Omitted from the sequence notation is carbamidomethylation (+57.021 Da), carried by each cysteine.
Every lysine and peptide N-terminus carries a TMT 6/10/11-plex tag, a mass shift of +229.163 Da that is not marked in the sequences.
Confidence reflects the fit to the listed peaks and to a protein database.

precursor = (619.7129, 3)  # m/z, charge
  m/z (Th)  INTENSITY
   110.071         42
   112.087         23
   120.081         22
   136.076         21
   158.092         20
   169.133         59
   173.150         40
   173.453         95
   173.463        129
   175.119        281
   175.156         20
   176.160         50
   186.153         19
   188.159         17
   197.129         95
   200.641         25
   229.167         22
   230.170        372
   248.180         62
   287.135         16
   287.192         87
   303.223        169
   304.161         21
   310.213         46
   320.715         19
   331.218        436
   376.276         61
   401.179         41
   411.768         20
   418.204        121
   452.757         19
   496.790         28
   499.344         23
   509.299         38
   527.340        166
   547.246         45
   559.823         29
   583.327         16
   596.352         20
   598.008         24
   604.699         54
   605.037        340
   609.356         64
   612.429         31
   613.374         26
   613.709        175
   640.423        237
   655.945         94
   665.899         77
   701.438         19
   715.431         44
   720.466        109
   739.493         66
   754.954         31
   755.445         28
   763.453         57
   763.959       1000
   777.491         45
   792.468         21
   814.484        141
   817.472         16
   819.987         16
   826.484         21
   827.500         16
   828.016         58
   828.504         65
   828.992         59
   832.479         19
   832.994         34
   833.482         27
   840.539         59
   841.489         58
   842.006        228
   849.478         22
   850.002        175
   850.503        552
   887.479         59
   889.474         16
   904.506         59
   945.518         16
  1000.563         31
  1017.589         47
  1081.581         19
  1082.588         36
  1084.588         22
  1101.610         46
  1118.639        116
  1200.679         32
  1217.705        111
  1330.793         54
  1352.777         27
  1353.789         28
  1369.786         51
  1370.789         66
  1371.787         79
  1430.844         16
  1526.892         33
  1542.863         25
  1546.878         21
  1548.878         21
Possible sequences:
  TPVIVTLKENER: 99%
Modified residues: only the fixed ones; Calculated mass: 1856.1137 Da; Error: +1.7 ppm; Bonds covered: 11 of 11; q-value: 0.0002; Protein match: Hypoxia up-regulated protein 1 (HYOU1, Q9Y4L1); Protein positions: 68-79; Measured neutral mass: 1856.117 Da
Peak assignments: 175.119 (y1) | 304.161 (y2) | 418.204 (y3) | 547.246 (y4) | 904.506 (y5) | 452.757 (y5 2+) | 1017.589 (y6) | 509.299 (y6 2+) | 1118.639 (y7) | 559.823 (y7 2+) | 1217.705 (y8) | 609.356 (y8 2+) | 1330.793 (y9) | 665.899 (y9 2+) | 715.431 (y10 2+) | 763.959 (y11 2+) | 331.218 (b1) | 527.340 (b3) | 640.423 (b4) | 739.493 (b5) | 840.539 (b6) | 655.945 (b8 2+) | 720.466 (b9 2+) | 777.491 (b10 2+) | 842.006 (b11 2+) | 158.092 (y1-NH3) | 287.135 (y2-NH3) | 401.179 (y3-NH3) | 887.479 (y5-NH3) | 1000.563 (y6-NH3) | 1101.610 (y7-NH3) | 1200.679 (y8-NH3) | 754.954 (y11-H2O 2+) | 755.445 (y11-NH3 2+) | 303.223 (a1) | 499.344 (a3) | 612.429 (a4) | 613.709 (parent-H2O 3+) | 169.133 (int(PV-CO)) | 197.129 (int(PV)) | 310.213 (int(PVI)) | 701.438 (int(TLKE)) | 112.087 (imm. R-NH3) | 230.170 (intact tag)

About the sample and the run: Species: Homo sapiens. Sample details: material: sperm from semen; clinical group: normal. Proteins were digested with trypsin. MS/MS on Orbitrap Fusion, fragmentation by HCD.